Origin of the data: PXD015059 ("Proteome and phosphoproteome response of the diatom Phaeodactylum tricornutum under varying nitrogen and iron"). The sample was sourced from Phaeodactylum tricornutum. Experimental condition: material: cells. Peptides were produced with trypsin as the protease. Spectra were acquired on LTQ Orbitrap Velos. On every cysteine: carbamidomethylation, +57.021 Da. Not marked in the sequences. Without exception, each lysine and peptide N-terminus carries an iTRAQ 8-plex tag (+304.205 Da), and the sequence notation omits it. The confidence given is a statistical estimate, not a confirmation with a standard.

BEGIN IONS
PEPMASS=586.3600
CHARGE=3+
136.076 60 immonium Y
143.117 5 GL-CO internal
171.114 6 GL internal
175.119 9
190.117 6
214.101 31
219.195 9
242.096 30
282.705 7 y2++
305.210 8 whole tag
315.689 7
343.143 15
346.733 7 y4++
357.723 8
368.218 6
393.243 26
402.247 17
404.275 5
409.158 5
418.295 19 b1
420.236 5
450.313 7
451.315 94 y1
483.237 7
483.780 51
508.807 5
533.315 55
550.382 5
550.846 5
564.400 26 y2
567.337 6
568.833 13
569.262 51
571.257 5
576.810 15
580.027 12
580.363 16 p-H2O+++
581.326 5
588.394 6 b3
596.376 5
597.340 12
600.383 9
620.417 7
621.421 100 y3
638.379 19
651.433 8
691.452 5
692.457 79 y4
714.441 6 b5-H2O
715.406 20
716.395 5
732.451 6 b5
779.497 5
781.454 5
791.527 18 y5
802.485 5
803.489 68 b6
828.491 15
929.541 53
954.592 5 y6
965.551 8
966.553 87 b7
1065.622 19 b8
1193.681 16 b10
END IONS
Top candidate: LGLGSAYVAGLK - 99%
Modifications: only the fixed ones; Molecular formula: C67[13C]14H137N19[15N]2O21; Monoisotopic mass: 1756.0708 Da; Share of listed intensity explained: 52%; Cleavages seen: 9 of 11; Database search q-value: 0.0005; From protein: Dolichol-phosphate mannosyltransferase subunit 1 (PTTT1_LOCUS54530, A0A8J9SJG5); Measured neutral mass: 1756.058 Da; Order taken from the database: G2-L3, G4-S5